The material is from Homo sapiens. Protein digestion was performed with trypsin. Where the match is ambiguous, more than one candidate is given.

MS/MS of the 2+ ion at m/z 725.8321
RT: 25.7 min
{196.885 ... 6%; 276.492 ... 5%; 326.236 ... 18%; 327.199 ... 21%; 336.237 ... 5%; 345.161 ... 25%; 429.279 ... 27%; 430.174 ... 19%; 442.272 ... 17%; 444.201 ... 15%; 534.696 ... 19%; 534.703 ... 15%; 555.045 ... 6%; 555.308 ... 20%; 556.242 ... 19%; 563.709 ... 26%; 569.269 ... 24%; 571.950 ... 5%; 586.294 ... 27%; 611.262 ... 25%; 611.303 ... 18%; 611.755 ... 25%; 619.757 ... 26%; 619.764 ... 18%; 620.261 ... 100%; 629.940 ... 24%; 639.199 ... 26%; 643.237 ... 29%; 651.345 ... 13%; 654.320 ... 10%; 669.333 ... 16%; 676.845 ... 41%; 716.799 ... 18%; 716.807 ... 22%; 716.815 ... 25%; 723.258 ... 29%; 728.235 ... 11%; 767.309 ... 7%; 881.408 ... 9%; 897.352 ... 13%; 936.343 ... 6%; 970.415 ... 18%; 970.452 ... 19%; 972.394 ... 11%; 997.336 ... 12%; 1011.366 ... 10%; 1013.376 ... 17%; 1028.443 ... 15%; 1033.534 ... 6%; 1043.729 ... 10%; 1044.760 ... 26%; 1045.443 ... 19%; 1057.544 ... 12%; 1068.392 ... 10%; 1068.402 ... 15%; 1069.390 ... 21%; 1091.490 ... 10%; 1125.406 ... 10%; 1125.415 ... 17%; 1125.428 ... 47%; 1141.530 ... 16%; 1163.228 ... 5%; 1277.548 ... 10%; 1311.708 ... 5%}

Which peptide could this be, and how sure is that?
{"VLIGGDET(+79.97)PEGQR": 0.99}

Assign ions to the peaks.
- 534.70: y9^2+
- 555.31: b6
- 569.27: y5-NH3
- 586.29: y5
- 619.76: y11^2+
- 669.33: y6-H3PO4
- 676.85: precursor-H3PO4^2+
- 716.82: precursor-H2O^2+
- 767.31: y6
- 970.42: y9-H3PO4
- 1011.37: y8
- 1068.40: y9
- 1125.42: y10

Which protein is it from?
UDP-glucose 6-dehydrogenase (UGDH, O60701), residues 178 to 190.

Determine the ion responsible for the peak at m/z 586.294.
Assignment for m/z 586.294: y5, i.e. the last 5 residues (PEGQR), charge 1+.

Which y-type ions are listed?
y5, y6, y8, y9, y10 and y11.